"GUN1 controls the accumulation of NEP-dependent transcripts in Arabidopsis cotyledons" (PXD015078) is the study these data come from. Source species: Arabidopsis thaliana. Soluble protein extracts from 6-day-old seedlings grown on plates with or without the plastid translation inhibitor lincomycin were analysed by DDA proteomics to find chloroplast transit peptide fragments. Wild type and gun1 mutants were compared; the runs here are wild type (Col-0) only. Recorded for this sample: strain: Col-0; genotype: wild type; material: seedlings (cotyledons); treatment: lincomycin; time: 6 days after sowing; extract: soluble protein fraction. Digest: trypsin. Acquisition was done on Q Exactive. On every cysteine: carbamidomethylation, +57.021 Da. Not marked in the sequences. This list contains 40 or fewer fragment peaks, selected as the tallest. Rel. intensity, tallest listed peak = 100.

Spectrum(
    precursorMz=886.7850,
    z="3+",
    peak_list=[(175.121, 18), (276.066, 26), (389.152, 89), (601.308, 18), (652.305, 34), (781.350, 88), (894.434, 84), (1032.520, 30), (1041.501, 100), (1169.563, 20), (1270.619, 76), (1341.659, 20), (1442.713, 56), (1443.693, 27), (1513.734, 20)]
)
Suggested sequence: LCDLVGFGVAIATATQFIENFSER [0.99]
Modifications: only the fixed ones
Calculated monoisotopic mass: 2657.3159 Da
Precursor error: +6.5 ppm
Matched intensity: 96%
Measured neutral mass: 2657.333 Da
Residues whose order the peaks leave open: L1-D3, L4-V5, G6-A10, N20-E23
Matched peaks:
- 175.121: y1
- 276.066: internal-CD
- 389.152: b3
- 601.308: b5
- 652.305: y5
- 781.350: y6
- 894.434: y7
- 1032.520: b10
- 1041.501: y8
- 1169.563: y9
- 1270.619: y10
- 1341.659: y11
- 1442.713: y12
- 1513.734: y13